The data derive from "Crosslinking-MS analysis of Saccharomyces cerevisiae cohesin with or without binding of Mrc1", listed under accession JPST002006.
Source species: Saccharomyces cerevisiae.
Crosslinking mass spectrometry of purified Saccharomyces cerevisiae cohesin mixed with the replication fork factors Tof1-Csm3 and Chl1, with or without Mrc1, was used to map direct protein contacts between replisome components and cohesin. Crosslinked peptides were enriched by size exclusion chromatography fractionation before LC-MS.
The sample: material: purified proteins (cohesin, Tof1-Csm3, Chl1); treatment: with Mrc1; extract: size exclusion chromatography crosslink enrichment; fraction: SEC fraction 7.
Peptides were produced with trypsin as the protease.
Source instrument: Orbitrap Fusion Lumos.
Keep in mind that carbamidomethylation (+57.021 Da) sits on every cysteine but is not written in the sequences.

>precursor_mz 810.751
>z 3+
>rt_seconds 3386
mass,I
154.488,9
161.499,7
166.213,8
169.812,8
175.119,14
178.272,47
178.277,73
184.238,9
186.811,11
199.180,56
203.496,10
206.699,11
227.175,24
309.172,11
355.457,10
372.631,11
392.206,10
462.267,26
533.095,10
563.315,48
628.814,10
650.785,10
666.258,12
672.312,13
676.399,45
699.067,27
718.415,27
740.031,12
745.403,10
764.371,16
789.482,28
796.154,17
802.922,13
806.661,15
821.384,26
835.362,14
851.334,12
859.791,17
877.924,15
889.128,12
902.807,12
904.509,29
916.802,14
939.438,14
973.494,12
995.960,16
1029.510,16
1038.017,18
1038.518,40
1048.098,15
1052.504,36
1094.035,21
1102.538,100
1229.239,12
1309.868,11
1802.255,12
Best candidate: LIEEENVDRDEALDILTSSLR
Estimated confidence: 0.90
Mods: none; Calculated mass: 2429.2286 Da; Matched intensity: 44%; Source protein: Topoisomerase 1-associated factor 1 (TOF1, P53840); Organism: Saccharomyces cerevisiae; Residues whose order the peaks leave open: E5-L13, S18-L20
Interpreted peaks: 175.119 [y1], 462.267 [y4], 563.315 [y5], 676.399 [y6], 789.482 [y7], 904.509 [y8], 973.494 [y17^2], 1038.017 [y18^2], 1102.538 [y19^2], 227.175 [b2], 821.384 [b14^2], 877.924 [b15^2], 1029.510 [y18-NH3^2], 199.180 [a2], 1038.518 [y18^2 isotope]